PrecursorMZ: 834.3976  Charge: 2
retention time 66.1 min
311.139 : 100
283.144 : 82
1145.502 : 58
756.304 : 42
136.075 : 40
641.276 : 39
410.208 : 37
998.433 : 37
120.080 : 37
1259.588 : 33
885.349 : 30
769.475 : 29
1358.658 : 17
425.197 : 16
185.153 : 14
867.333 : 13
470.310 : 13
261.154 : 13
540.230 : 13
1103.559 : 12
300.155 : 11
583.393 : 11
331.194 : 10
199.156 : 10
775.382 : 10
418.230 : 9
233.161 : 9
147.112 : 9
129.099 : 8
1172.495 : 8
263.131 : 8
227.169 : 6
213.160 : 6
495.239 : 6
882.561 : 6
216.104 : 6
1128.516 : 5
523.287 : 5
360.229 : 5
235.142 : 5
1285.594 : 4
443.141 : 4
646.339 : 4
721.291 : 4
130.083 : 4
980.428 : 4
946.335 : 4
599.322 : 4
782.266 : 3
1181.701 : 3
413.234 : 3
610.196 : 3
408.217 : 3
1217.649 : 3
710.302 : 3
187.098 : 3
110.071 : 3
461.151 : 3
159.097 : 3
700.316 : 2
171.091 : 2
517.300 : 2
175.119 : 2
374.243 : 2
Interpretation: FYVIFLEN(+0.98)TDYDK
Probability: 99%
Mods: deamidation on N8 | Formula: C80H110N14O25 | Intensity explained: 64% | Cleavages seen: 10 of 12 | Observed mass: 1666.781 Da
Ions assigned:
imm F	120.08
imm Y	136.08
y1	147.11
int. VI	213.16
a2	283.14
b2	311.14
int. VIF	360.23
int. IFL	374.24
b3	410.21
y3	425.20
int. EN(+0.98)TD	461.15
b4	523.29
y4	540.23
y5	641.28
y6	756.30
y7-18	867.33
y7	885.35
y8-18	980.43
y8	998.43
y9	1145.50

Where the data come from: enzyme=trypsin.